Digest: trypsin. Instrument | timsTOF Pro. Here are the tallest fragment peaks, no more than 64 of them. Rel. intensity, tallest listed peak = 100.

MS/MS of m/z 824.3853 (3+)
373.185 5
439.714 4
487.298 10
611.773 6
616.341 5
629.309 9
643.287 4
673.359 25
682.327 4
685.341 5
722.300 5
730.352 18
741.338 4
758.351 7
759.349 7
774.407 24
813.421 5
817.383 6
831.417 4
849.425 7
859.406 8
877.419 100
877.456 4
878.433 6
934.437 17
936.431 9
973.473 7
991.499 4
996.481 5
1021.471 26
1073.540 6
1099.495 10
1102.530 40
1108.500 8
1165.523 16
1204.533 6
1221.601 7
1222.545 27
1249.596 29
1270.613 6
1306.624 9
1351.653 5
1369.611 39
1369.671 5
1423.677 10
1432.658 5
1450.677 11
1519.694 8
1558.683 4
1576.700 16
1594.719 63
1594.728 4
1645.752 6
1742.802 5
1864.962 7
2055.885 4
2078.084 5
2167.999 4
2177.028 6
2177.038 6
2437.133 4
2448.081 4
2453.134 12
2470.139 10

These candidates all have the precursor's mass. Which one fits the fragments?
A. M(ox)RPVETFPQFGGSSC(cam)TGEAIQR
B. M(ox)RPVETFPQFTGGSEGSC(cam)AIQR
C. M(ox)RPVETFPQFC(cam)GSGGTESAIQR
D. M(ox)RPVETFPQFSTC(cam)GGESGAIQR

Select A (M(ox)RPVETFPQFGGSSC(cam)TGEAIQR). Ion types: b and y; matched: 22 for A, 12 for B, 12 for C and 12 for D.

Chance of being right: 0.99
Peak labels:
  877.42 b7+
  1102.53 b9+
  1369.61 y13+
  1249.60 b10+
  1222.55 y12+
  1021.47 y9+
  673.36 y6+
  774.41 y7+
  730.35 b6+
  934.44 y8+
  1576.70 y15-H2O+
  1165.52 y11+
  1450.68 b13+
  487.30 y4+
  1306.62 b11+
  629.31 b5+
  1519.69 b14-H2O+
  1108.50 y10+
  859.41 b7-H2O+
  849.43 a7+
  1221.60 a10+
  611.77 y12++
  1204.53 y12-H2O+
  616.34 y5+
  373.19 FPQ internal
  813.42 b7-CH4SO+
  1432.66 b13-H2O+
  682.33 b12++
  2055.89 b19+
  1594.73 y15+
  2168.00 y20+
Probably co-isolated: YQANPPKPTDASVYLTDTPDM(ox)K/3 at m/z 823.39, with y6+ 722.30, y8+ 936.43, y9+ 1099.50, b13+ 1369.67, y20+ 2177.04